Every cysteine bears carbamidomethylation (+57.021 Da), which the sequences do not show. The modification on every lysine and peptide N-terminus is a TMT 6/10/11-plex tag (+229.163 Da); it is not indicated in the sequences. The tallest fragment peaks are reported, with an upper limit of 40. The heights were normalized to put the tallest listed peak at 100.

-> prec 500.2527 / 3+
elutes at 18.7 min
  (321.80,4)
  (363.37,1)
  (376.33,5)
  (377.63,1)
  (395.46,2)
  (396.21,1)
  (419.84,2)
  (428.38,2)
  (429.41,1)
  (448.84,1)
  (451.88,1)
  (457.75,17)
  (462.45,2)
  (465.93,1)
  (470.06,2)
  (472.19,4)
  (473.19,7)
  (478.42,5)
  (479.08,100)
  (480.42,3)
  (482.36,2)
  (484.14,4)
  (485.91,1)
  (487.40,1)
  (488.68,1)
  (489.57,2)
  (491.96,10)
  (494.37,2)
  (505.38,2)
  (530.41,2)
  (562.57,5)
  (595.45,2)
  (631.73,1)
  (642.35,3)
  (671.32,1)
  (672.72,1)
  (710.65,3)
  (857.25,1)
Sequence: M[Oxidation]DAFM[Oxidation]HEK
P(correct): 90%
Competing matches: none
Modified residues: oxidation on M1 and oxidation on M5 | Formula: C59[13C]8H105N13[15N]2O19S2 | Theoretical neutral mass: 1497.7362 Da | Intensity explained: 12% | Cleavages seen: 4 of 7 | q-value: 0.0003 | Protein match: Deoxyhypusine synthase (DHPS, P49366) | Protein positions: 359-366 | Protein's organism: Homo sapiens | Stretches of unproven order: M1-D2, A3-M5
What each peak is:
  (321.80,4) y3^2
  (363.37,1) none
  (376.33,5) y1
  (377.63,1) none
  (395.46,2) none
  (396.21,1) none
  (419.84,2) none
  (428.38,2) none
  (429.41,1) none
  (448.84,1) none
  (451.88,1) none
  (457.75,17) none
  (462.45,2) none
  (465.93,1) none
  (470.06,2) none
  (472.19,4) none
  (473.19,7) none
  (478.42,5) none
  (479.08,100) none
  (480.42,3) none
  (482.36,2) none
  (484.14,4) none
  (485.91,1) none
  (487.40,1) none
  (488.68,1) none
  (489.57,2) none
  (491.96,10) b2
  (494.37,2) none
  (505.38,2) y2
  (530.41,2) none
  (562.57,5) none
  (595.45,2) none
  (631.73,1) none
  (642.35,3) y3
  (671.32,1) none
  (672.72,1) none
  (710.65,3) none
  (857.25,1) none

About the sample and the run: Biological source: Homo sapiens. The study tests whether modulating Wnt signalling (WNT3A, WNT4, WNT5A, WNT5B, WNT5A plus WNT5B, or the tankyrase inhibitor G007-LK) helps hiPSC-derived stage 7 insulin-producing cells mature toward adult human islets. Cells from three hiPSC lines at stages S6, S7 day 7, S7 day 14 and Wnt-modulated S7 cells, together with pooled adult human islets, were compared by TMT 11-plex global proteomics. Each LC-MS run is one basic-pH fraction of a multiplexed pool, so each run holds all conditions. Conditions of this sample: run type: fraction series; material: hiPSC-derived pancreatic endocrine cells and adult pancreatic islets (mixed in TMT pool); extract: basic pH reversed-phase peptide fraction. Protease used: trypsin. The spectra come from Orbitrap Fusion, and fragmentation was by CID. Low-resolution MS/MS; allow 0.5 m/z on fragment masses.